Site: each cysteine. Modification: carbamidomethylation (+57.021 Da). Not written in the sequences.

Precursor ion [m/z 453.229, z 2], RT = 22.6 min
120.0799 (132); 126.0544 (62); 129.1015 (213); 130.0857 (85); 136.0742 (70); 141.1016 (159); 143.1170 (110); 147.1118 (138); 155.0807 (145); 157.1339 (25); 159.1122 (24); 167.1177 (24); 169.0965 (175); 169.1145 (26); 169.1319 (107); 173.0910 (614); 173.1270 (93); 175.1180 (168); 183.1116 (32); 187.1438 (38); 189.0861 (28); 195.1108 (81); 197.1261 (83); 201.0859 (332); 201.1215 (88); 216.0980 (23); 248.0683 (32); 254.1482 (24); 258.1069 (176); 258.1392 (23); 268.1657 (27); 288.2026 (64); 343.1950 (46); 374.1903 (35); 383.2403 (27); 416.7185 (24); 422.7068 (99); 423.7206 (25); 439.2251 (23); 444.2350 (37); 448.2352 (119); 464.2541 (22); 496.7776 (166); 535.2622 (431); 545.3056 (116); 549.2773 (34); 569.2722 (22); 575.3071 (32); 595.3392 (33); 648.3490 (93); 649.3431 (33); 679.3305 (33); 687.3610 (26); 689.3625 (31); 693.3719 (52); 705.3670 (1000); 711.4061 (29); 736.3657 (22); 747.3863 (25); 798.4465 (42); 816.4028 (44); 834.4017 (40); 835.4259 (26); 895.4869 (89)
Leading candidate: AEGLSCLR - confident
Theoretical neutral mass: 904.4437 Da
Bond coverage: 7 of 7
Protein's organism: Caenorhabditis elegans
Measured neutral mass: 904.443 Da
Order not fixed by the main ion series: none
Labelled peaks: 705.37 [y(6)], 173.09 [a(2)], 535.26 [y(4)], 201.09 [b(2)], 258.11 [b(3)], 175.12 [y(1)], 448.24 [y(3)], 173.13 [int(LS-CO)], 648.35 [y(5)], 201.12 [int(LS)], 288.20 [y(2)], 816.40 [y(7)-H2O], 834.40 [y(7)], 183.11 [int(LS-H2O)], 248.07 [int(SC)], 687.36 [y(6)-H2O]

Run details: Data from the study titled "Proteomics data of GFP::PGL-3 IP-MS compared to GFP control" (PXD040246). This sample is of Caenorhabditis elegans origin. The sample: material: embryos; treatment: heat stress (26 °C); extract: GFP-Trap immunoprecipitation. Proteins were cut into peptides with trypsin. Note that the data were acquired on Orbitrap Exploris 480 with HCD fragmentation.